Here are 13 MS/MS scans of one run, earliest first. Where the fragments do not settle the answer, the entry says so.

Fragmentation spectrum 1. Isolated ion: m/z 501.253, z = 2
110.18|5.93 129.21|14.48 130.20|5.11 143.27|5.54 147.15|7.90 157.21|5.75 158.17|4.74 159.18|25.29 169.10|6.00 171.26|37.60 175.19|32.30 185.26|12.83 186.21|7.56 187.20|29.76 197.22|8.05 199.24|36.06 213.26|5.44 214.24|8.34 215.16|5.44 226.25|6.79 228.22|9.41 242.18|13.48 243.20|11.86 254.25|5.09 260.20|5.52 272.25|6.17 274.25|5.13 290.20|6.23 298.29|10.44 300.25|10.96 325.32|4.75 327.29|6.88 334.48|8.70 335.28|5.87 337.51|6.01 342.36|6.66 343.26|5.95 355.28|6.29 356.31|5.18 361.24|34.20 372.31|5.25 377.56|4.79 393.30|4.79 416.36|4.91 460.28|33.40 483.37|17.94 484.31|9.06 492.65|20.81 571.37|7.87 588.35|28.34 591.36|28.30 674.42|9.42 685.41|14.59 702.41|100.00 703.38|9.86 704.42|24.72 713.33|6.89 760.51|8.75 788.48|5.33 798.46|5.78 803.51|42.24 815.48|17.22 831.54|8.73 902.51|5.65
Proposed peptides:
1. DAINQVADR, 99%
Fragment ions:
110.18|5.93(n/a) 129.21|14.48(n/a) 130.20|5.11(n/a) 143.27|5.54(n/a) 147.15|7.90(n/a) 157.21|5.75(y1-H2O) 158.17|4.74(n/a) 159.18|25.29(a2) 169.10|6.00(b2-H2O) 171.26|37.60(n/a) 175.19|32.30(y1) 185.26|12.83(n/a) 186.21|7.56(n/a) 187.20|29.76(b2) 197.22|8.05(n/a) 199.24|36.06(n/a) 213.26|5.44(n/a) 214.24|8.34(n/a) 215.16|5.44(n/a) 226.25|6.79(n/a) 228.22|9.41(n/a) 242.18|13.48(n/a) 243.20|11.86(n/a) 254.25|5.09(n/a) 260.20|5.52(n/a) 272.25|6.17(n/a) 274.25|5.13(n/a) 290.20|6.23(y2) 298.29|10.44(n/a) 300.25|10.96(b3) 325.32|4.75(n/a) 327.29|6.88(n/a) 334.48|8.70(n/a) 335.28|5.87(n/a) 337.51|6.01(n/a) 342.36|6.66(n/a) 343.26|5.95(n/a) 355.28|6.29(n/a) 356.31|5.18(n/a) 361.24|34.20(y3) 372.31|5.25(n/a) 377.56|4.79(n/a) 393.30|4.79(n/a) 416.36|4.91(n/a) 460.28|33.40(y4) 483.37|17.94(n/a) 484.31|9.06(n/a) 492.65|20.81(n/a) 571.37|7.87(y5-NH3) 588.35|28.34(y5) 591.36|28.30(n/a) 674.42|9.42(n/a) 685.41|14.59(y6-NH3) 702.41|100.00(y6) 703.38|9.86(y6 13C) 704.42|24.72(n/a) 713.33|6.89(n/a) 760.51|8.75(n/a) 788.48|5.33(n/a) 798.46|5.78(y7-NH3) 803.51|42.24(n/a) 815.48|17.22(y7) 831.54|8.73(n/a) 902.51|5.65(n/a)

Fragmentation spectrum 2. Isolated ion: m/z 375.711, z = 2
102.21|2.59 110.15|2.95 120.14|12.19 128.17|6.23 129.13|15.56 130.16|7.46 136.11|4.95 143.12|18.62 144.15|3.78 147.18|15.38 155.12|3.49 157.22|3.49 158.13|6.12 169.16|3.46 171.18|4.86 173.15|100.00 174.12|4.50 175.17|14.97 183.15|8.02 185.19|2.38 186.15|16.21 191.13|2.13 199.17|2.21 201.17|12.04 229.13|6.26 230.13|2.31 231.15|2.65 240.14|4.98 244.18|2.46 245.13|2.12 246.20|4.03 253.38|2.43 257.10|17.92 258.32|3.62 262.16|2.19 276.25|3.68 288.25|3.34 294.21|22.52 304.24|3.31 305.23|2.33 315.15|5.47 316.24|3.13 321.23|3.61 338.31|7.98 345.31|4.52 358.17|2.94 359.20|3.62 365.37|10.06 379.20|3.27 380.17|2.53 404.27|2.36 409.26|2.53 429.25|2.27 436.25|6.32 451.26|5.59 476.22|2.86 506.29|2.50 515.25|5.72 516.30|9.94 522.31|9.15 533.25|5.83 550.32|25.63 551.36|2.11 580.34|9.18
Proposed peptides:
1. SINAAFK, 75%
Fragment ions:
102.21|2.59(n/a) 110.15|2.95(n/a) 120.14|12.19(imm. F) 128.17|6.23(n/a) 129.13|15.56(y1-H2O) 130.16|7.46(n/a) 136.11|4.95(n/a) 143.12|18.62(n/a) 144.15|3.78(n/a) 147.18|15.38(y1) 155.12|3.49(n/a) 157.22|3.49(n/a) 158.13|6.12(n/a) 169.16|3.46(n/a) 171.18|4.86(n/a) 173.15|100.00(a2) 174.12|4.50(n/a) 175.17|14.97(n/a) 183.15|8.02(b2-H2O) 185.19|2.38(n/a) 186.15|16.21(n/a) 191.13|2.13(n/a) 199.17|2.21(n/a) 201.17|12.04(b2) 229.13|6.26(n/a) 230.13|2.31(n/a) 231.15|2.65(n/a) 240.14|4.98(n/a) 244.18|2.46(n/a) 245.13|2.12(n/a) 246.20|4.03(n/a) 253.38|2.43(n/a) 257.10|17.92(n/a) 258.32|3.62(n/a) 262.16|2.19(n/a) 276.25|3.68(n/a) 288.25|3.34(n/a) 294.21|22.52(y2) 304.24|3.31(n/a) 305.23|2.33(n/a) 315.15|5.47(b3) 316.24|3.13(n/a) 321.23|3.61(n/a) 338.31|7.98(n/a) 345.31|4.52(n/a) 358.17|2.94(n/a) 359.20|3.62(n/a) 365.37|10.06(y3) 379.20|3.27(n/a) 380.17|2.53(n/a) 404.27|2.36(n/a) 409.26|2.53(n/a) 429.25|2.27(n/a) 436.25|6.32(y4) 451.26|5.59(n/a) 476.22|2.86(n/a) 506.29|2.50(n/a) 515.25|5.72(n/a) 516.30|9.94(n/a) 522.31|9.15(n/a) 533.25|5.83(n/a) 550.32|25.63(y5) 551.36|2.11(y5 13C) 580.34|9.18(n/a)

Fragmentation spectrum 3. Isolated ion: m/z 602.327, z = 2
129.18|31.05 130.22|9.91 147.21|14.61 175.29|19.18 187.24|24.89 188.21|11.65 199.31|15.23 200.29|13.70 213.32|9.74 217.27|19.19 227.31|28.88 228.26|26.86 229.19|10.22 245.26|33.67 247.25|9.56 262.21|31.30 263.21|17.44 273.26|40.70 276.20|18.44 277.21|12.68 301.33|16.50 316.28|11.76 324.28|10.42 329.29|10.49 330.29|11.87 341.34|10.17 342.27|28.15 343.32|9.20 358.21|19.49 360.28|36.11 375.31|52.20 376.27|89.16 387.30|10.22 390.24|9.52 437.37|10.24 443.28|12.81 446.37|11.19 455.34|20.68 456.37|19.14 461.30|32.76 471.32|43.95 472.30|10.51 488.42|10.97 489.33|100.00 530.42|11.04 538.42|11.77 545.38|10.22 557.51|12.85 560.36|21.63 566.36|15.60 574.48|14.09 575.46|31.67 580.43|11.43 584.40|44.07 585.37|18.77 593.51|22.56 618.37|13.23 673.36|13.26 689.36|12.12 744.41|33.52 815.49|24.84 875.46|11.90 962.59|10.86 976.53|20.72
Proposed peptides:
1. KVTWAASLGDR, 90%
Fragment ions:
129.18|31.05(n/a) 130.22|9.91(n/a) 147.21|14.61(n/a) 175.29|19.18(y1) 187.24|24.89(n/a) 188.21|11.65(n/a) 199.31|15.23(n/a) 200.29|13.70(n/a) 213.32|9.74(n/a) 217.27|19.19(n/a) 227.31|28.88(n/a) 228.26|26.86(n/a) 229.19|10.22(n/a) 245.26|33.67(n/a) 247.25|9.56(n/a) 262.21|31.30(n/a) 263.21|17.44(n/a) 273.26|40.70(n/a) 276.20|18.44(n/a) 277.21|12.68(n/a) 301.33|16.50(a3) 316.28|11.76(n/a) 324.28|10.42(n/a) 329.29|10.49(b3) 330.29|11.87(y3-NH3) 341.34|10.17(n/a) 342.27|28.15(n/a) 343.32|9.20(n/a) 358.21|19.49(n/a) 360.28|36.11(n/a) 375.31|52.20(n/a) 376.27|89.16(n/a) 387.30|10.22(n/a) 390.24|9.52(n/a) 437.37|10.24(n/a) 443.28|12.81(y4-NH3) 446.37|11.19(n/a) 455.34|20.68(n/a) 456.37|19.14(n/a) 461.30|32.76(n/a) 471.32|43.95(n/a) 472.30|10.51(n/a) 488.42|10.97(n/a) 489.33|100.00(n/a) 530.42|11.04(n/a) 538.42|11.77(y10++) 545.38|10.22(n/a) 557.51|12.85(n/a) 560.36|21.63(n/a) 566.36|15.60(n/a) 574.48|14.09(n/a) 575.46|31.67(n/a) 580.43|11.43(n/a) 584.40|44.07(n/a) 585.37|18.77(n/a) 593.51|22.56(p-H2O++) 618.37|13.23(y6) 673.36|13.26(n/a) 689.36|12.12(y7) 744.41|33.52(b7) 815.49|24.84(n/a) 875.46|11.90(y8) 962.59|10.86(n/a) 976.53|20.72(y9)

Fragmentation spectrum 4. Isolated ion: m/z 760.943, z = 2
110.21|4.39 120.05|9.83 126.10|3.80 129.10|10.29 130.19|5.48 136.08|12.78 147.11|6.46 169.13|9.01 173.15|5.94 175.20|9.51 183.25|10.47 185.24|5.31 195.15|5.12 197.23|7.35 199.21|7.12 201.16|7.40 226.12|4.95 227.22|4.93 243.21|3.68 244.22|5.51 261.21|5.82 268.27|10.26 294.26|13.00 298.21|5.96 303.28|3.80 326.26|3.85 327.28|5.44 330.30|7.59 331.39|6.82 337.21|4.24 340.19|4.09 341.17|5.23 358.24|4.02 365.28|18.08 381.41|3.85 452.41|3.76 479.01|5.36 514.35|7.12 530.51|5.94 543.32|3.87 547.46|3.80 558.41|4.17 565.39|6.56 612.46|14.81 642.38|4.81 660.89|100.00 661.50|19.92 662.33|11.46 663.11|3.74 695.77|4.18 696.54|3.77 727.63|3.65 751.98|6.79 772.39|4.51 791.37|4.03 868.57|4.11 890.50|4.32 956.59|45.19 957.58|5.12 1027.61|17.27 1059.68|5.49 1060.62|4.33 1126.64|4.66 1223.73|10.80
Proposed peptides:
1. LSPPVAPVAIQTATR, 99%
Fragment ions:
110.21|4.39(n/a) 120.05|9.83(n/a) 126.10|3.80(n/a) 129.10|10.29(n/a) 130.19|5.48(n/a) 136.08|12.78(n/a) 147.11|6.46(n/a) 169.13|9.01(n/a) 173.15|5.94(a2) 175.20|9.51(y1) 183.25|10.47(b2-H2O) 185.24|5.31(n/a) 195.15|5.12(n/a) 197.23|7.35(n/a) 199.21|7.12(n/a) 201.16|7.40(b2) 226.12|4.95(n/a) 227.22|4.93(n/a) 243.21|3.68(n/a) 244.22|5.51(n/a) 261.21|5.82(n/a) 268.27|10.26(n/a) 294.26|13.00(n/a) 298.21|5.96(b3) 303.28|3.80(n/a) 326.26|3.85(n/a) 327.28|5.44(n/a) 330.30|7.59(y3-NH3) 331.39|6.82(n/a) 337.21|4.24(n/a) 340.19|4.09(n/a) 341.17|5.23(n/a) 358.24|4.02(n/a) 365.28|18.08(n/a) 381.41|3.85(n/a) 452.41|3.76(n/a) 479.01|5.36(n/a) 514.35|7.12(y10++) 530.51|5.94(n/a) 543.32|3.87(n/a) 547.46|3.80(b6-H2O) 558.41|4.17(y5-H2O) 565.39|6.56(b6) 612.46|14.81(y12++) 642.38|4.81(n/a) 660.89|100.00(y13++) 661.50|19.92(n/a) 662.33|11.46(n/a) 663.11|3.74(n/a) 695.77|4.18(n/a) 696.54|3.77(n/a) 727.63|3.65(n/a) 751.98|6.79(p-H2O++) 772.39|4.51(n/a) 791.37|4.03(n/a) 868.57|4.11(n/a) 890.50|4.32(n/a) 956.59|45.19(y9) 957.58|5.12(y9 13C) 1027.61|17.27(y10) 1059.68|5.49(n/a) 1060.62|4.33(n/a) 1126.64|4.66(y11) 1223.73|10.80(y12)

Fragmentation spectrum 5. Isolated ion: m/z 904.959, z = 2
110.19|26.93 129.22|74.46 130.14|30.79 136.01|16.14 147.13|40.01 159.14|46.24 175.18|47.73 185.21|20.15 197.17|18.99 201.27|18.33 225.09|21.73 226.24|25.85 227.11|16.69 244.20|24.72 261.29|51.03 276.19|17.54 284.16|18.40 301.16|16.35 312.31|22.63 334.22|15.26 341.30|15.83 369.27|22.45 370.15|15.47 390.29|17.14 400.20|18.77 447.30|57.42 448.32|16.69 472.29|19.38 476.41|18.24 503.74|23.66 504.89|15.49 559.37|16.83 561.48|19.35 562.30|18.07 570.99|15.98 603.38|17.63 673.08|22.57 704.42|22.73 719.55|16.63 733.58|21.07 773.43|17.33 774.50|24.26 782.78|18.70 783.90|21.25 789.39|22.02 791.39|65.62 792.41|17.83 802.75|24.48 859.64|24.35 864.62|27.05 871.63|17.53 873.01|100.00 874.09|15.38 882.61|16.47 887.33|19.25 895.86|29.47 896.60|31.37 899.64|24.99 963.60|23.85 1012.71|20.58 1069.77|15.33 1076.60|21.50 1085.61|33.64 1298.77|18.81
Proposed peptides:
1. RVLYAM(ox)NVLGNDWNK, 95%
Fragment ions:
110.19|26.93(n/a) 129.22|74.46(a1) 130.14|30.79(n/a) 136.01|16.14(imm. Y) 147.13|40.01(y1) 159.14|46.24(imm. W) 175.18|47.73(n/a) 185.21|20.15(n/a) 197.17|18.99(n/a) 201.27|18.33(n/a) 225.09|21.73(n/a) 226.24|25.85(n/a) 227.11|16.69(n/a) 244.20|24.72(y2-NH3) 261.29|51.03(y2) 276.19|17.54(n/a) 284.16|18.40(n/a) 301.16|16.35(n/a) 312.31|22.63(n/a) 334.22|15.26(n/a) 341.30|15.83(a3) 369.27|22.45(b3) 370.15|15.47(n/a) 390.29|17.14(n/a) 400.20|18.77(n/a) 447.30|57.42(y3) 448.32|16.69(y3 13C) 472.29|19.38(n/a) 476.41|18.24(n/a) 503.74|23.66(n/a) 504.89|15.49(n/a) 559.37|16.83(n/a) 561.48|19.35(n/a) 562.30|18.07(n/a) 570.99|15.98(n/a) 603.38|17.63(b5) 673.08|22.57(n/a) 704.42|22.73(n/a) 719.55|16.63(n/a) 733.58|21.07(y6 or b6-NH3) 773.43|17.33(n/a) 774.50|24.26(n/a) 782.78|18.70(n/a) 783.90|21.25(n/a) 789.39|22.02(n/a) 791.39|65.62(n/a) 792.41|17.83(n/a) 802.75|24.48(n/a) 859.64|24.35(n/a) 864.62|27.05(b7) 871.63|17.53(n/a) 873.01|100.00(n/a) 874.09|15.38(n/a) 882.61|16.47(n/a) 887.33|19.25(n/a) 895.86|29.47(p-H2O++) 896.60|31.37(n/a) 899.64|24.99(n/a) 963.60|23.85(b8) 1012.71|20.58(n/a) 1069.77|15.33(n/a) 1076.60|21.50(b9) 1085.61|33.64(n/a) 1298.77|18.81(n/a)

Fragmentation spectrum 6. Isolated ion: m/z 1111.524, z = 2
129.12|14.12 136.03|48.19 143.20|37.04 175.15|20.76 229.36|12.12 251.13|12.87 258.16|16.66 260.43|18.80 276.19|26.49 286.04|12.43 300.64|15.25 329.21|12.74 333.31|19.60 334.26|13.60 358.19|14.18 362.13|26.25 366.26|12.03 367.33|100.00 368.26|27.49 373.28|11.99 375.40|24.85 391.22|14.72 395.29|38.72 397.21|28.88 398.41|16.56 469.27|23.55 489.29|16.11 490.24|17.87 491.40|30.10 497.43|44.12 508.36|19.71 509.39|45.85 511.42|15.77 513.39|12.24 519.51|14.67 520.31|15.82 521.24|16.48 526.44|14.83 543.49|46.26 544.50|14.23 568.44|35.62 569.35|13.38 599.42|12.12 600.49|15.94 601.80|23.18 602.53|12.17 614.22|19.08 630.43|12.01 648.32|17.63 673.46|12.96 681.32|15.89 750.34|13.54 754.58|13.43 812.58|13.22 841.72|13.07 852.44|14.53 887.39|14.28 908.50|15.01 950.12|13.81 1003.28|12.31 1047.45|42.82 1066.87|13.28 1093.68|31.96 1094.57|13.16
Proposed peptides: not identified

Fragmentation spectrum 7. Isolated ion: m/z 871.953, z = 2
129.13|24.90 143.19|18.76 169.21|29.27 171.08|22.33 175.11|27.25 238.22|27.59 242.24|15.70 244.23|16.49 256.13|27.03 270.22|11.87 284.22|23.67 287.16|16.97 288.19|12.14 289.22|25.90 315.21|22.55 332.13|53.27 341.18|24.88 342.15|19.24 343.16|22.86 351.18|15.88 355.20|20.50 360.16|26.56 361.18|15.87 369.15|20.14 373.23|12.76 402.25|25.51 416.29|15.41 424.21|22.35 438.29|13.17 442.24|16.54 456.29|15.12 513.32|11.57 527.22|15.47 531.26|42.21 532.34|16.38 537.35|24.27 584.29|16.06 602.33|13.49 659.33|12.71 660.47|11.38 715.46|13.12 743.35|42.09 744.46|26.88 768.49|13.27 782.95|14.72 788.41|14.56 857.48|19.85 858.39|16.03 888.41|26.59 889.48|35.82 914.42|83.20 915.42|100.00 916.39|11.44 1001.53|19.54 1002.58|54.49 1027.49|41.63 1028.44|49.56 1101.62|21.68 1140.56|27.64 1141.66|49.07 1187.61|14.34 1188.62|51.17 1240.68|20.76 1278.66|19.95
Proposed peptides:
1. DAPASISVITQEDLQR, 98%
Fragment ions:
129.13|24.90(n/a) 143.19|18.76(n/a) 169.21|29.27(n/a) 171.08|22.33(n/a) 175.11|27.25(y1) 238.22|27.59(n/a) 242.24|15.70(n/a) 244.23|16.49(n/a) 256.13|27.03(a3) 270.22|11.87(n/a) 284.22|23.67(b3) 287.16|16.97(n/a) 288.19|12.14(n/a) 289.22|25.90(n/a) 315.21|22.55(n/a) 332.13|53.27(n/a) 341.18|24.88(n/a) 342.15|19.24(n/a) 343.16|22.86(n/a) 351.18|15.88(n/a) 355.20|20.50(b4) 360.16|26.56(n/a) 361.18|15.87(n/a) 369.15|20.14(n/a) 373.23|12.76(n/a) 402.25|25.51(n/a) 416.29|15.41(y3) 424.21|22.35(b5-H2O) 438.29|13.17(n/a) 442.24|16.54(b5) 456.29|15.12(n/a) 513.32|11.57(y4-H2O) 527.22|15.47(a6) 531.26|42.21(y4) 532.34|16.38(y4 13C) 537.35|24.27(b6-H2O) 584.29|16.06(n/a) 602.33|13.49(n/a) 659.33|12.71(n/a) 660.47|11.38(n/a) 715.46|13.12(n/a) 743.35|42.09(n/a) 744.46|26.88(n/a) 768.49|13.27(n/a) 782.95|14.72(n/a) 788.41|14.56(y6) 857.48|19.85(n/a) 858.39|16.03(n/a) 888.41|26.59(n/a) 889.48|35.82(y7) 914.42|83.20(n/a) 915.42|100.00(n/a) 916.39|11.44(n/a) 1001.53|19.54(n/a) 1002.58|54.49(y8) 1027.49|41.63(n/a) 1028.44|49.56(n/a) 1101.62|21.68(y9) 1140.56|27.64(n/a) 1141.66|49.07(n/a) 1187.61|14.34(n/a) 1188.62|51.17(y10) 1240.68|20.76(n/a) 1278.66|19.95(n/a)

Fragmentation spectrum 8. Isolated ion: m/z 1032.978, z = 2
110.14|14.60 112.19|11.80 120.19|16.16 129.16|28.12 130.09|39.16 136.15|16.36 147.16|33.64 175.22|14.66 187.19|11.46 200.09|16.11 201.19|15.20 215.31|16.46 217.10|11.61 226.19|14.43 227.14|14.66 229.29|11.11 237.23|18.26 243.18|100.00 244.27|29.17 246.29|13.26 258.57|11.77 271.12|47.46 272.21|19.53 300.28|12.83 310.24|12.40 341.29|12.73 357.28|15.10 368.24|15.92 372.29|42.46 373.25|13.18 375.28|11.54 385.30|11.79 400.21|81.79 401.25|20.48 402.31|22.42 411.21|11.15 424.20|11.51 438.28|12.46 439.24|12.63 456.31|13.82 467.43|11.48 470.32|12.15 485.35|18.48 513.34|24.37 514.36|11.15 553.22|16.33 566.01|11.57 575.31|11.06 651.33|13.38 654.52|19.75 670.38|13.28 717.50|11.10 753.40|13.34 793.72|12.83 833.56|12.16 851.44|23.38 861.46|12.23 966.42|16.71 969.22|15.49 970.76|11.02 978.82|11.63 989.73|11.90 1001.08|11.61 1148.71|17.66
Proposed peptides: not identified

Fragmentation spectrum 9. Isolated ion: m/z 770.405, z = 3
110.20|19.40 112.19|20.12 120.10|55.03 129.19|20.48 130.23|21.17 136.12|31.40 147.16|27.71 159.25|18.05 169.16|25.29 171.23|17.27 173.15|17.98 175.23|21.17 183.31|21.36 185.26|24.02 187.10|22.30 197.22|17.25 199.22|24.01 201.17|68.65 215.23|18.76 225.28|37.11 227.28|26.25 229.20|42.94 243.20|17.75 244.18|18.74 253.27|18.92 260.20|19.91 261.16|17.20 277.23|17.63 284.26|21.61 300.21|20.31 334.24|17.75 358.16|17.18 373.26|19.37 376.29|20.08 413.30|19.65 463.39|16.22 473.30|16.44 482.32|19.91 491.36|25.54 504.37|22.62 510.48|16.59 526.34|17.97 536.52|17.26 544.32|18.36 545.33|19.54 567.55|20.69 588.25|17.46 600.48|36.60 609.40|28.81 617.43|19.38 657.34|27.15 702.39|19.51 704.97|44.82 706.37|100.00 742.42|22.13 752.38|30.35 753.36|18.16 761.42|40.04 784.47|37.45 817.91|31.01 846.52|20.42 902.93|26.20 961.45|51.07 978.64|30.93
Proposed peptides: no peptide assigned

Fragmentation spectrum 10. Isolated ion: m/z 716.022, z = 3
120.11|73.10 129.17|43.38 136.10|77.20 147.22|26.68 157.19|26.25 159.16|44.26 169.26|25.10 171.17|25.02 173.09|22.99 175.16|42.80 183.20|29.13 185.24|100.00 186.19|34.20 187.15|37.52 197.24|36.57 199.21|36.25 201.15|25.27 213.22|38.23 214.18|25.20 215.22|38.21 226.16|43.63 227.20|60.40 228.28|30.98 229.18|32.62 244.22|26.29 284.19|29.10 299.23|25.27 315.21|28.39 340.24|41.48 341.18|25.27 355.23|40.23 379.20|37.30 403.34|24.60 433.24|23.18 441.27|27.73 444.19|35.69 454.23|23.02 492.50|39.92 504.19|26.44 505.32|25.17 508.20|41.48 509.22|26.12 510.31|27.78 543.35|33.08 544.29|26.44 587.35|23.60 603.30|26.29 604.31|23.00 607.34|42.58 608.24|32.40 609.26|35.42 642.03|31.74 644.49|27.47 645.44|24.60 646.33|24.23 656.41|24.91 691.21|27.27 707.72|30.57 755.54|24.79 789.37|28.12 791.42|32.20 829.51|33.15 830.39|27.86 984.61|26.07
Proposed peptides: no reliable match

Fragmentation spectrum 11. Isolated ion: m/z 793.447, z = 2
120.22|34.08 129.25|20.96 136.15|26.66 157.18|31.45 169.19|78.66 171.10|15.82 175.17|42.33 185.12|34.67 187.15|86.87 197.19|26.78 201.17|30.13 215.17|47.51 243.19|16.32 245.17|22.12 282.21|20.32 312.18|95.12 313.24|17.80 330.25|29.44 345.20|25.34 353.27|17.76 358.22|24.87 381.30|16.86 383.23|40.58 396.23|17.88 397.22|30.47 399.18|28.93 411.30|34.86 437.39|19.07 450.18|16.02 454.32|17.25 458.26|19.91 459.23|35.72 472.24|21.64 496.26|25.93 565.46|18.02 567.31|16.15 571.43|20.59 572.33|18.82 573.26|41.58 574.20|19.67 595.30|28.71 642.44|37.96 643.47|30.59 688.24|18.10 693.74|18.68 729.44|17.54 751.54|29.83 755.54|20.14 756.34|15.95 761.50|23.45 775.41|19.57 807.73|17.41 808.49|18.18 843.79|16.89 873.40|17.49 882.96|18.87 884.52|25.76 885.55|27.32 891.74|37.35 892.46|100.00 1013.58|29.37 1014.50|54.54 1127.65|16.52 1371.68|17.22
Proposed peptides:
1. TLDELEELAILAVR via the M+1 peak, 90%
Fragment ions:
120.22|34.08(n/a) 129.25|20.96(n/a) 136.15|26.66(n/a) 157.18|31.45(y1-H2O) 169.19|78.66(n/a) 171.10|15.82(n/a) 175.17|42.33(y1) 185.12|34.67(n/a) 187.15|86.87(a2) 197.19|26.78(b2-H2O) 201.17|30.13(n/a) 215.17|47.51(b2) 243.19|16.32(n/a) 245.17|22.12(n/a) 282.21|20.32(n/a) 312.18|95.12(b3-H2O) 313.24|17.80(n/a) 330.25|29.44(b3) 345.20|25.34(y3) 353.27|17.76(n/a) 358.22|24.87(n/a) 381.30|16.86(n/a) 383.23|40.58(n/a) 396.23|17.88(n/a) 397.22|30.47(n/a) 399.18|28.93(n/a) 411.30|34.86(n/a) 437.39|19.07(n/a) 450.18|16.02(n/a) 454.32|17.25(n/a) 458.26|19.91(y4) 459.23|35.72(b4) 472.24|21.64(n/a) 496.26|25.93(n/a) 565.46|18.02(n/a) 567.31|16.15(n/a) 571.43|20.59(y5) 572.33|18.82(b5) 573.26|41.58(n/a) 574.20|19.67(n/a) 595.30|28.71(n/a) 642.44|37.96(y6) 643.47|30.59(n/a) 688.24|18.10(n/a) 693.74|18.68(n/a) 729.44|17.54(n/a) 751.54|29.83(n/a) 755.54|20.14(y7) 756.34|15.95(n/a) 761.50|23.45(n/a) 775.41|19.57(n/a) 807.73|17.41(n/a) 808.49|18.18(n/a) 843.79|16.89(n/a) 873.40|17.49(n/a) 882.96|18.87(n/a) 884.52|25.76(y8) 885.55|27.32(n/a) 891.74|37.35(n/a) 892.46|100.00(n/a) 1013.58|29.37(y9) 1014.50|54.54(b9) 1127.65|16.52(b10) 1371.68|17.22(n/a)

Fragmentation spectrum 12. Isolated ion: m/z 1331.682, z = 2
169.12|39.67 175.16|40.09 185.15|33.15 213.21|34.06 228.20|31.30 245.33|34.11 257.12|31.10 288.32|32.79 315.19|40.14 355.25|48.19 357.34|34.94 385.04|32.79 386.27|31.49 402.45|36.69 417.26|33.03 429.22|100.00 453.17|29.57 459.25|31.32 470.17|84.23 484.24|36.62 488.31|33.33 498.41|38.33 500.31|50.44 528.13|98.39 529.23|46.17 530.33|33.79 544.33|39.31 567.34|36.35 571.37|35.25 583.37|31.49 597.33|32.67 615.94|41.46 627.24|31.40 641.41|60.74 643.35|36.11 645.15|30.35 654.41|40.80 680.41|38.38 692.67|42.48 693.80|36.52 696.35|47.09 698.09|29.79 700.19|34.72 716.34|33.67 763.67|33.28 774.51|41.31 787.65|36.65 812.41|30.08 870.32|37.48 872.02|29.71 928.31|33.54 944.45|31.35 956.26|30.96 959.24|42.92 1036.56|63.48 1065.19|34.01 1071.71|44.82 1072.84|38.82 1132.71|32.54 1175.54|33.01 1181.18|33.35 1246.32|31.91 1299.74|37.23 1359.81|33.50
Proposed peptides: not identified

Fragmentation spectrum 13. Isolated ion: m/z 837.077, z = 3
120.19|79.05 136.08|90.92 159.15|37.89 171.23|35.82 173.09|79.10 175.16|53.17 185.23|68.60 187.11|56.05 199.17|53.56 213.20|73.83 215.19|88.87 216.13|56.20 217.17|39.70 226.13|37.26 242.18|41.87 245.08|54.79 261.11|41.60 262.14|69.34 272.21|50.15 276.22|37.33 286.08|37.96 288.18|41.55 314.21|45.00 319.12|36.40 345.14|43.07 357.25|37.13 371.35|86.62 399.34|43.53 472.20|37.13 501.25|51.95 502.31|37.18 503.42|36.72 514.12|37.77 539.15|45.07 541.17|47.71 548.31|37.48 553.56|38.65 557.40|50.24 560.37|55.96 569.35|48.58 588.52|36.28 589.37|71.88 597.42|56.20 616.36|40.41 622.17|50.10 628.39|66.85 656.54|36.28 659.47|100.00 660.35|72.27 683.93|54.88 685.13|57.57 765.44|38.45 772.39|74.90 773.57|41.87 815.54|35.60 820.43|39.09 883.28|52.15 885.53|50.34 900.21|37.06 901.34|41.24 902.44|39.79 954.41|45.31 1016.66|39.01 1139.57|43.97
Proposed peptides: unidentified

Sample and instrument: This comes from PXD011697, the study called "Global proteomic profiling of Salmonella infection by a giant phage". Sample details: organism: Salmonella enterica serovar Typhimurium; material: cells; medium: M9CA medium with glucose. Cleaved with trypsin. The spectra were recorded on Orbitrap Fusion Lumos. The fragment scans are low resolution (about ±0.5 m/z).